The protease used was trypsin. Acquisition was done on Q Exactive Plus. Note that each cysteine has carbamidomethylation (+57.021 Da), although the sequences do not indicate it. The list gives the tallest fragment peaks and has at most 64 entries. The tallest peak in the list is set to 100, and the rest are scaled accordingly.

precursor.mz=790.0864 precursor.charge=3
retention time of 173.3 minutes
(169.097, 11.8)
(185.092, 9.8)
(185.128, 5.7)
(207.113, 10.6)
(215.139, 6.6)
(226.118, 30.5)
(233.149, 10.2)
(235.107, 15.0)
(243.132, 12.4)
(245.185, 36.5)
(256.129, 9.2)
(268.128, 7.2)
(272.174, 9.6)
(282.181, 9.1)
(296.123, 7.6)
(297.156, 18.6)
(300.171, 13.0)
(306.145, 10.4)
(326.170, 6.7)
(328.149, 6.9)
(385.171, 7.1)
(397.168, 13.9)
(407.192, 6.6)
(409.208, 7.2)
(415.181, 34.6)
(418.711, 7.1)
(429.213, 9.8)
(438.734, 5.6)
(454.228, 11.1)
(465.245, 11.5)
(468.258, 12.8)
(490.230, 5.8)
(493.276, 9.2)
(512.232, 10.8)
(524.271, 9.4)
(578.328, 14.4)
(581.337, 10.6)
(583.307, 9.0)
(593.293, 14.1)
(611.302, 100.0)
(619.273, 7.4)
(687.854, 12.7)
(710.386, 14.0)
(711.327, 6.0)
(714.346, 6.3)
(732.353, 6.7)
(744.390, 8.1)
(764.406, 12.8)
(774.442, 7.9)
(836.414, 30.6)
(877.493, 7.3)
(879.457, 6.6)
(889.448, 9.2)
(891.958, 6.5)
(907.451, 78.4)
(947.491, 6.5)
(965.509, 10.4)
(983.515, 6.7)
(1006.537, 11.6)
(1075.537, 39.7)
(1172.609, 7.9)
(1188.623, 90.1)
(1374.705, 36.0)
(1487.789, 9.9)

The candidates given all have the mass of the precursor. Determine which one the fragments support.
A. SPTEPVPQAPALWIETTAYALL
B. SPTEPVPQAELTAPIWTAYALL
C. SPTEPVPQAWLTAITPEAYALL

Choice A (SPTEPVPQAPALWIETTAYALL). The matched b and y ions number 11 for A, 7 for B and 7 for C.

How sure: 0.99
Peak labels: {"y2": 245.19, "b2": 185.09, "b4": 415.18, "b5": 512.23, "b6": 611.30, "b8": 836.41, "b9": 907.45, "b11": 1075.54, "b12": 1188.62, "b13": 1374.71, "b14": 1487.79, "b3-H2O": 268.13, "b4-H2O": 397.17, "b6-H2O": 593.29, "b9-H2O": 889.45, "a6": 583.31, "a9": 879.46, "AP internal": 169.10, "AL internal": 185.13, "AY-CO internal": 207.11, "IE-CO internal": 215.14, "PQ internal": 226.12, "AY internal": 235.11, "IE internal": 243.13, "LW-CO internal": 272.17, "PAL internal": 282.18, "PQA internal": 297.16, "LW internal": 300.17, "AYA internal": 306.15, "EPV internal": 326.17, "PTE internal": 328.15, "TAYA internal": 407.19, "WIE internal": 429.21, "PQAPA internal": 465.25, "PALW internal": 468.26, "PVPQA internal": 493.28, "PTEPV internal": 524.27, "PQAPAL internal": 578.33, "PALWIE internal": 710.39}